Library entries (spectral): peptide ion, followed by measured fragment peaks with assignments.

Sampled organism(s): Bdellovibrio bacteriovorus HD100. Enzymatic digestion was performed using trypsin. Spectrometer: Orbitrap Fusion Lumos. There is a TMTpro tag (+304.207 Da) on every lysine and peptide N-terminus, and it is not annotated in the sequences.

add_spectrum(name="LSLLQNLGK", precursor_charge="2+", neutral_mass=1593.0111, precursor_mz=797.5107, mz=np.array([226.83, 451.32, 1433.89, 418.30, 323.22, 1436.89, 230.17, 226.81, 305.21, 508.34, 1432.89, 618.42, 505.33, 450.32, 388.29, 973.61, 731.50, 1176.74, 1086.69, 735.48, 1289.80, 859.56, 789.01, 233.18, 955.60, 856.53, 976.61, 621.43, 390.31, 600.41, 746.48, 1415.85, 962.63, 593.34, 619.37, 1288.78, 563.40, 863.53, 404.28, 811.83, 325.15, 304.21, 644.41, 746.11, 1436.10, 846.50, 679.90, 242.15, 745.47, 652.40, 1115.12, 1271.75, 276.80, 203.10, 1212.91, 547.35, 364.73, 371.63, 853.47, 203.16, 417.45, 242.14]), ab=np.array([100.00, 38.23, 35.16, 30.14, 27.06, 26.42, 24.15, 24.06, 23.11, 20.83, 17.80, 17.12, 15.49, 15.32, 14.97, 14.09, 14.08, 12.07, 12.02, 11.99, 11.84, 11.29, 11.07, 10.24, 9.89, 9.86, 8.72, 8.67, 8.47, 8.33, 7.89, 7.48, 7.36, 6.69, 6.67, 6.66, 6.66, 6.45, 6.22, 6.21, 5.97, 5.78, 5.72, 5.70, 5.55, 5.43, 5.24, 5.23, 5.14, 5.01, 5.00, 4.90, 4.80, 4.78, 4.65, 4.59, 4.44, 4.44, 4.23, 4.15, 4.12, 4.02]), assignment=["", "y(1)", "", "b(1)", "", "", "", "", "tag ion", "y(2)", "", "b(3)", "b(2)", "", "", "b(6)", "b(4)", "y(8)", "b(7)", "y(4)", "", "b(5)", "parent-NH3^2", "", "b(6)-H2O", "", "y(6)", "y(3)", "a(1)", "b(3)-H2O", "", "", "", "", "", "", "", "y(5)", "", "", "", "", "", "", "", "y(5)-NH3", "", "", "", "", "", "", "", "", "", "", "", "", "", "", "", ""])
Chance of being right: 99%

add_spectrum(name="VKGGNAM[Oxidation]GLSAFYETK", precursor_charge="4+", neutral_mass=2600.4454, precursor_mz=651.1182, mz=np.array([226.83, 451.32, 568.36, 670.39, 552.36, 359.03, 641.87, 323.22, 508.34, 532.84, 681.41, 805.96, 844.47, 353.70, 569.32, 770.44, 580.36, 797.46, 761.44, 590.29, 305.21, 230.17, 339.70, 226.81, 429.09, 489.33, 796.96, 436.56, 379.57, 726.93, 447.26, 712.93, 609.87, 468.28, 898.97, 738.44, 486.63, 379.24, 355.07, 388.29, 428.25, 548.77, 452.28, 992.53, 1155.94, 376.25, 995.54, 804.48, 870.41, 941.15, 293.11, 1724.86, 299.06, 239.09, 240.13, 232.18, 266.76]), ab=np.array([100.00, 99.48, 82.83, 77.98, 66.78, 42.19, 40.30, 34.25, 33.61, 31.03, 28.15, 22.25, 22.15, 19.62, 18.71, 18.70, 18.09, 17.86, 16.03, 16.00, 15.58, 15.42, 14.89, 14.11, 13.85, 13.78, 13.10, 13.08, 13.05, 12.84, 12.79, 12.21, 12.10, 12.05, 11.55, 11.22, 11.15, 10.78, 10.48, 10.41, 10.28, 9.72, 8.41, 7.46, 7.41, 7.15, 7.13, 6.57, 6.33, 5.97, 5.95, 5.95, 5.60, 5.54, 5.54, 5.53, 4.57]), assignment=["", "y(1)", "b(6)^2", "b(8)^2", "y(2)", "", "b(7)^2", "", "", "b(5)^2", "y(3)", "b(11)^2", "y(4)", "", "", "b(10)^2", "", "b(11)-H2O^2 iso1", "b(10)-H2O^2", "", "tag ion", "", "", "", "", "", "b(11)-H2O^2", "", "", "b(9)^2", "", "", "", "", "", "", "", "", "", "", "", "", "", "", "", "", "", "", "", "", "int(YE)", "", "", "", "", "", ""])
Chance of being right: 99%

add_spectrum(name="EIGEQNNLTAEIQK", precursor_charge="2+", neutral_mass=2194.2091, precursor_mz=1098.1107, mz=np.array([226.82, 434.26, 451.32, 1089.57, 892.54, 579.38, 2035.07, 1503.77, 692.46, 861.46, 733.40, 230.17, 226.81, 993.59, 745.42, 2040.08, 1106.67, 547.34, 1202.63, 1303.68, 1599.80, 821.51, 1744.91, 2034.06, 2038.10, 1022.53, 1374.74, 1795.18, 1644.07, 718.11, 243.40, 305.22, 547.28, 895.84, 388.29, 244.12, 674.28, 884.10]), ab=np.array([100.00, 17.63, 15.84, 15.06, 11.36, 10.46, 9.24, 8.56, 7.15, 7.13, 7.07, 7.03, 6.77, 6.45, 6.22, 5.88, 5.82, 5.69, 5.66, 5.64, 5.62, 5.29, 5.04, 4.93, 4.84, 4.65, 4.58, 4.39, 4.37, 4.24, 4.23, 4.04, 3.97, 3.92, 3.86, 3.76, 3.68, 3.62]), assignment=["", "b(1)", "y(1)", "b(7)", "y(5)", "y(2)", "", "b(11)", "y(3)", "b(5)", "b(4)", "", "", "y(6)", "", "", "y(7)", "b(2)", "b(8)", "b(9)", "b(12)-NH3", "y(4)", "b(13)", "", "", "", "b(10)", "", "", "", "", "tag ion", "", "", "", "", "", ""])
Chance of being right: 99%

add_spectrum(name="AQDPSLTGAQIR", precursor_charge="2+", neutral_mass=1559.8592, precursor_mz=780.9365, mz=np.array([942.53, 1403.74, 619.34, 1400.73, 1399.73, 376.25, 1185.62, 226.82, 1382.70, 504.31, 175.12, 1385.71, 348.26, 1057.56, 803.42, 924.52, 898.51, 925.51, 916.50, 1256.66, 645.37, 1145.61, 230.17, 1328.69, 305.21, 1331.70, 528.78, 772.43, 1431.73, 233.18, 771.93, 544.32, 413.73, 449.75, 1429.72, 509.28, 1017.55, 1273.67, 655.34, 500.27, 358.17, 845.48, 758.92, 527.29, 1428.72, 618.33, 399.23]), ab=np.array([100.00, 37.06, 31.47, 27.54, 21.45, 8.43, 4.71, 4.33, 3.78, 3.72, 3.65, 3.08, 2.94, 2.80, 2.76, 2.69, 2.64, 2.60, 2.39, 2.37, 2.36, 2.22, 2.13, 2.06, 2.04, 1.95, 1.92, 1.90, 1.87, 1.81, 1.78, 1.74, 1.64, 1.46, 1.44, 1.39, 1.39, 1.38, 1.32, 1.27, 1.26, 1.16, 1.15, 1.14, 1.11, 1.04, 1.02]), assignment=["y(9)", "", "b(3)", "", "", "b(1)", "y(11)", "", "", "b(2)", "y(1)", "", "a(1)", "y(10)", "b(5)", "y(9)-H2O", "", "y(9)-NH3", "b(6)", "", "y(6)", "b(9)", "", "", "tag ion", "", "", "parent-NH3^2", "", "", "parent-H2O^2", "y(5)", "", "", "", "", "b(7)", "b(10)", "", "", "int(TGAQ)", "y(8)", "", "y(5)-NH3", "", "", "y(3)-NH3"])
Chance of being right: 99%